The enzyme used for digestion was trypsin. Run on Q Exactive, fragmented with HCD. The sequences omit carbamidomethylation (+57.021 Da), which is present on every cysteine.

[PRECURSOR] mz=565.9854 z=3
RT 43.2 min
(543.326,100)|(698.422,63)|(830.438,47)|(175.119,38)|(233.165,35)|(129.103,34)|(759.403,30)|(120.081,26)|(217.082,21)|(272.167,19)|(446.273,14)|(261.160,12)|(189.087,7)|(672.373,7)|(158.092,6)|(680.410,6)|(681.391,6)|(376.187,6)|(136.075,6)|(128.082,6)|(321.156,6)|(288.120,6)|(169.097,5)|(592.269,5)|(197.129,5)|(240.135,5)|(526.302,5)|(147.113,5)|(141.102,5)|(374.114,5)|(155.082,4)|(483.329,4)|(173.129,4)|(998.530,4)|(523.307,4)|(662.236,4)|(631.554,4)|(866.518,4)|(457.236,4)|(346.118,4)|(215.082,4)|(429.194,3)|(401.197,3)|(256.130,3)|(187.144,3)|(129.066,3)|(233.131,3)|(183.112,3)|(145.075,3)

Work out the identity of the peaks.
int(GA) = 129.066, int(PA-CO) = 141.102, int(PG) = 155.082, y1-NH3 = 158.092, int(PA) = 169.097, y1 = 175.119, int(SE-CO) = 189.087, int(SE) = 217.082, b5-H2O^2 = 233.165, int(PAA) = 240.135, int(PGT) = 256.130, y5^2 = 272.167, int(ASE) = 288.120, y4 = 446.273, b5 = 483.329, y5-NH3 = 526.302, y5 = 543.326, y6 = 672.373, b7-H2O = 680.410, b7-NH3 = 681.391, b7 = 698.422, y7 = 759.403, y8 = 830.438, b9 = 866.518, y10 = 998.530

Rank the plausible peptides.
KIIGATNPAASEPGTIR
Reliability: confident, 99%

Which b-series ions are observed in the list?
b5, b7 and b9.

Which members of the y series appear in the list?
y1, y4, y5, y6, y7, y8 and y10.